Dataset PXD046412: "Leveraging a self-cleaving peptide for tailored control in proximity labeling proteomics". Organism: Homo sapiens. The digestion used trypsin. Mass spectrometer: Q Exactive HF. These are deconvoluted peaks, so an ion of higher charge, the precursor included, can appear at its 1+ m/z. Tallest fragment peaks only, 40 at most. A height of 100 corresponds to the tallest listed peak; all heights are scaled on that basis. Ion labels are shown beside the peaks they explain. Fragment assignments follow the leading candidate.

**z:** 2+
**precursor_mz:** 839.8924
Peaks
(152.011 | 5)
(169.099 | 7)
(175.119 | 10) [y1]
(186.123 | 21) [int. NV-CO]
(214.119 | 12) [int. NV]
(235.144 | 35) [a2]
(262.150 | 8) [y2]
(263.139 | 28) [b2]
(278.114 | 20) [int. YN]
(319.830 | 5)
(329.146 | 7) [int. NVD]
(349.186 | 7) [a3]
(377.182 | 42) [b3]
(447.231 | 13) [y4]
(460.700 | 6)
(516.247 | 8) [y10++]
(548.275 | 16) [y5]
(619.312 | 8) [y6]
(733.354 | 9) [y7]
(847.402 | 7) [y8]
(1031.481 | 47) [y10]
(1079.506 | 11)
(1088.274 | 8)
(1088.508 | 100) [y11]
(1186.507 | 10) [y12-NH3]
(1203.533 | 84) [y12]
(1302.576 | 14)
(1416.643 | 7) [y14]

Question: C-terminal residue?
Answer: That is arginine (R).

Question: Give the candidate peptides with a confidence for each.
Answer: VYNVDGPSNNATGQSR [0.99]

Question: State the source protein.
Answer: Vang-like protein 1 (VANGL1, Q8TAA9), residues 311 to 326.

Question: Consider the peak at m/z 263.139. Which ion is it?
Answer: You are looking at b2 at m/z 263.139, which corresponds to the first 2 residues (VY), charge 1+.

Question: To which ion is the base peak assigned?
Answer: It is y11 at m/z 1088.508: the last 11 residues (GPSNNATGQSR), charge 1+.

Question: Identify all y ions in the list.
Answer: y1, y2, y4, y5, y6, y7, y8, y10, y11, y12 and y14.